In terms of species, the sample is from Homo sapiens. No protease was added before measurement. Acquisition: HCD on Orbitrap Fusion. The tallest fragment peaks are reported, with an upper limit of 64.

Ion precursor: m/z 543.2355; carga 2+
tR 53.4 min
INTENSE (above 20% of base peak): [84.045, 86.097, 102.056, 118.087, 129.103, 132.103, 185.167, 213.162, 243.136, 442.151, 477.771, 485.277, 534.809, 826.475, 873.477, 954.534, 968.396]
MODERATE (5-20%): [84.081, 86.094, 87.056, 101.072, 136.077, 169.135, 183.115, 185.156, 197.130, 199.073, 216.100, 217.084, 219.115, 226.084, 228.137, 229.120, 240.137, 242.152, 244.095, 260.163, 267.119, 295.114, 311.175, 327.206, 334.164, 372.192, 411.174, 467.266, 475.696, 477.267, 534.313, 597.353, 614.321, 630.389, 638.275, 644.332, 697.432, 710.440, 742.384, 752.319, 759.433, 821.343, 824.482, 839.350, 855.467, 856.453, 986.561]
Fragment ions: 118.087 y1+ +V; 334.164 y3+ +SE; 644.332 y6+ +PVN; 295.114 b2+ +YM; 442.151 b3+ +M[Oxidation]; 638.275 b5+ +PV; 752.319 b6+ +N; 839.350 b7+ +S; 968.396 b8+ +E; 229.120 y2-H2O+; 821.343 b7-H2O+; 267.119 a2+; 84.045 Imm-E-H2O; 87.056 Imm-N; 102.056 Imm-E; 136.077 Imm-Y
Suggested sequence: YMM[Oxidation]PVNSEV, probability 95%
Modifications: oxidation on M3 | Calculated monoisotopic mass: 1084.4569 Da | Explained intensity: 22% | Cleavages seen: 6 of 8 | Species: Homo sapiens
Probably co-isolated: VLNEKLEQL, 2+, precursor 543.31. Ions: 132.103 y1+; 213.162 b2+; 260.163 y2+; 327.206 b3+; 630.389 y5+; 697.432 b6+; 759.433 y6+; 826.475 b7+; 873.477 y7+; 954.534 b8+; 986.561 y8+